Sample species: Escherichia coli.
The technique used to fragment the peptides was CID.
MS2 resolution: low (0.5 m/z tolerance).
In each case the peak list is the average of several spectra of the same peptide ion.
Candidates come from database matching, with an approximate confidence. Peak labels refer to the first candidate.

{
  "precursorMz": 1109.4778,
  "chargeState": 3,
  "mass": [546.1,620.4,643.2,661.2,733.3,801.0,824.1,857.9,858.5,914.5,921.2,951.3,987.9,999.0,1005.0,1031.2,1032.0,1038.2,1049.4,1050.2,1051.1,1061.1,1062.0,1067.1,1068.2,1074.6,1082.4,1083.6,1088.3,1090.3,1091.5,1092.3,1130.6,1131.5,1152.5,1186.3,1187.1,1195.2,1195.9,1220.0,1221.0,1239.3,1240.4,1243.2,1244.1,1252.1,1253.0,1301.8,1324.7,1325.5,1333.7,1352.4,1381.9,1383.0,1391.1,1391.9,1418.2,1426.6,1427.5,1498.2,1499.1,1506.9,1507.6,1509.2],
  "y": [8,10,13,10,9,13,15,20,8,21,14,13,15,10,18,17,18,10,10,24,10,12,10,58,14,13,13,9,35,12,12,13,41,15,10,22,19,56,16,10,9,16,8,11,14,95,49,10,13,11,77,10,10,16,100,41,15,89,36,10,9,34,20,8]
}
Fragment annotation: 733.3 -> y6; 951.3 -> y8; 1152.5 -> y10; 620.4 -> y11++; 801.0 -> y14++; 857.9 -> y15++; 1082.4 -> y19++; 1130.6 -> y20++; 1195.2 -> y21++; 1252.1 -> y22++; 1333.7 -> y23++; 1391.1 -> y24++; 1426.6 -> y25++; 1506.9 -> y26++; 1005.0 -> y26+++; 1067.1 -> y27+++; 546.1 -> b5; 661.2 -> b6; 1088.3 -> b19++; 1509.2 -> b27++; 643.2 -> b6-H2O; 1049.4 -> b9-H2O; 914.5 -> y16++ or b16++; 987.9 -> b17++ or y17++; 1352.4 -> b12 or y12
Assignment: AGWC(+57.02)ADYNEPTSFLNTM(+15.99)LSNSSMNTAHYK, probability 0.98
Backbone bonds with an ion: 16 of 28
Protein: Periplasmic oligopeptide-binding protein OppA (oppA, P23843)
Location: 440-468